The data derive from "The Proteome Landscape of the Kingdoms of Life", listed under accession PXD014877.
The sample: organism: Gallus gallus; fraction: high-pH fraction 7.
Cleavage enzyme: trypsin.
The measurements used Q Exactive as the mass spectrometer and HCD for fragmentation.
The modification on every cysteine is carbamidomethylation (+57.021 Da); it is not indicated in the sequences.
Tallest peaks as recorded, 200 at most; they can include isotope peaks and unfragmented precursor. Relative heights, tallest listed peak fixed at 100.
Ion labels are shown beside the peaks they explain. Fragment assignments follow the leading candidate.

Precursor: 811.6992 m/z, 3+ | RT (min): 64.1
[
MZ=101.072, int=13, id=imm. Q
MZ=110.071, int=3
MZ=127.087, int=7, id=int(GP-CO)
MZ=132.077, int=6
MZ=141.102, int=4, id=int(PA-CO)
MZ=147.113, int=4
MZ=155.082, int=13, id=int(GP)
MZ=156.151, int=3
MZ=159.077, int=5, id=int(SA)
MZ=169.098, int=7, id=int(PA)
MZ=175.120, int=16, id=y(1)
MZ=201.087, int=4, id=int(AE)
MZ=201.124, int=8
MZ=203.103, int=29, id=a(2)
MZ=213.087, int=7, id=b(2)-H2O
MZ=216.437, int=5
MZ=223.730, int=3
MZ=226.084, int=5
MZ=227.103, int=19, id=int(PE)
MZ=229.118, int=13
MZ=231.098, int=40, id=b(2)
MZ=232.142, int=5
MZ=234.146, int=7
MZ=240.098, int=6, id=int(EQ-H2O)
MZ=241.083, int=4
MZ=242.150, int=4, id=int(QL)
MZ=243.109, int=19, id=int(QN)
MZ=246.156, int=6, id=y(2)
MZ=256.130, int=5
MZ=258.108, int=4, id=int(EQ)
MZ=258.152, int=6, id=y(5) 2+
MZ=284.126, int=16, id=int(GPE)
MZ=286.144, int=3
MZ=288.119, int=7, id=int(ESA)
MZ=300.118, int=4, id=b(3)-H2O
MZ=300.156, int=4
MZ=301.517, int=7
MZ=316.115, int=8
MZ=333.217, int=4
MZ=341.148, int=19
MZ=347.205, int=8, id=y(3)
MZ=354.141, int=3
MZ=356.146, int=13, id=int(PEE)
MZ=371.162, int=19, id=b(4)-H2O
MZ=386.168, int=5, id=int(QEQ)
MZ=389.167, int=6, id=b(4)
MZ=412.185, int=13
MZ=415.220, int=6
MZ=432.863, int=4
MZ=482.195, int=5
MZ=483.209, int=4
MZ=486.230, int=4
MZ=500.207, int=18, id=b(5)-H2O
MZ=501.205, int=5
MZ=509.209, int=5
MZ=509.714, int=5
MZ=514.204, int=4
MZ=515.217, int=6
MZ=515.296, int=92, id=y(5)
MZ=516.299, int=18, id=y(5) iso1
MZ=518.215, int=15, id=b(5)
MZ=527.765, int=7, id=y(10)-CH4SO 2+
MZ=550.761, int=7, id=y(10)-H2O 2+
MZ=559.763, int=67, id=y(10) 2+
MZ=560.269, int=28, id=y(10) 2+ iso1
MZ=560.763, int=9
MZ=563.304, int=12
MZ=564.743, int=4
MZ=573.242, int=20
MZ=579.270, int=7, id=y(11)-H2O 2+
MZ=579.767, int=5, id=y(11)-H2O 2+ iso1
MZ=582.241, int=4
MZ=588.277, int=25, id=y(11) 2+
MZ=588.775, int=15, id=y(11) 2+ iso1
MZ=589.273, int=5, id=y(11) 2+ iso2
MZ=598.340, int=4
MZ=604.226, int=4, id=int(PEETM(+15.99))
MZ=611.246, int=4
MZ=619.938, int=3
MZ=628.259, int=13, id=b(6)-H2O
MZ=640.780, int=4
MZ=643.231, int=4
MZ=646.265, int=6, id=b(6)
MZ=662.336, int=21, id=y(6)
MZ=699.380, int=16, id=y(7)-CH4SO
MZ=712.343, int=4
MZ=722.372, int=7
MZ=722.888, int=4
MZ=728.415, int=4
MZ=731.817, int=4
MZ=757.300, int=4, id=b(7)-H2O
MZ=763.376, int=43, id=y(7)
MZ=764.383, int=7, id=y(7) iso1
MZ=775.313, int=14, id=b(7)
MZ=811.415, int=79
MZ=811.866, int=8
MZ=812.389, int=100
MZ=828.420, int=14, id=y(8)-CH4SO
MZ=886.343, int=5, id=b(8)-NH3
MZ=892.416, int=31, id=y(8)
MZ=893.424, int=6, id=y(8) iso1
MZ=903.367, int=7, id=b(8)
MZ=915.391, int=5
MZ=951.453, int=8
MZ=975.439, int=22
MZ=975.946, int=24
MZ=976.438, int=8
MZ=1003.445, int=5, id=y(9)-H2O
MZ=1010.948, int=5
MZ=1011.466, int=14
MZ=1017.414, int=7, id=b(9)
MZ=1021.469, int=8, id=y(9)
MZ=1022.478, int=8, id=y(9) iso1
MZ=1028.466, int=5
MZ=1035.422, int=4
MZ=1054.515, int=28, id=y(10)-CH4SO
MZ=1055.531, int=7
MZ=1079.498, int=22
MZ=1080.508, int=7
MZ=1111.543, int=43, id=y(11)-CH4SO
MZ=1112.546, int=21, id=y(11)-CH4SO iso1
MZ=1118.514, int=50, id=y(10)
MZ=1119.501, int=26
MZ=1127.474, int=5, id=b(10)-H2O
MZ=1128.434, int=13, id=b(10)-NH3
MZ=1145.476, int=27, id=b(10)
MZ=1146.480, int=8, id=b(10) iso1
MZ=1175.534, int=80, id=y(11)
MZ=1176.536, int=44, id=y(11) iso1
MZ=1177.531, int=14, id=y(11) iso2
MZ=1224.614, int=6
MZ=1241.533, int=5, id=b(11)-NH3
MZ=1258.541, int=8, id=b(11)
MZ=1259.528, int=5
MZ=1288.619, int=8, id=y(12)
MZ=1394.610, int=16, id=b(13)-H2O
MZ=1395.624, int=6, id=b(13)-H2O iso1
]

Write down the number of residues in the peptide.
22 residues long.

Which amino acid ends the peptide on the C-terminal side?
Arginine (R)

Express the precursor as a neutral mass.
Evaluating 3 × (m/z − 1.00728) gives 2432.076 Da.

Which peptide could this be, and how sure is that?
* TESAEQEQNQLGPEETM(+15.99)PATAR 99%

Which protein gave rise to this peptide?
Bromodomain-containing protein 8 (BRD8, A0A8V0Y8J7, Gallus gallus), residues 583 to 604.

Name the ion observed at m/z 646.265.
m/z 646.265 is identified as b(6), representing the first 6 residues (TESAEQ), charge 1+.

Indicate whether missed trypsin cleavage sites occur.
No missed cleavages.

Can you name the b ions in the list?
b2, b4, b5, b6, b7, b8, b9, b10 and b11.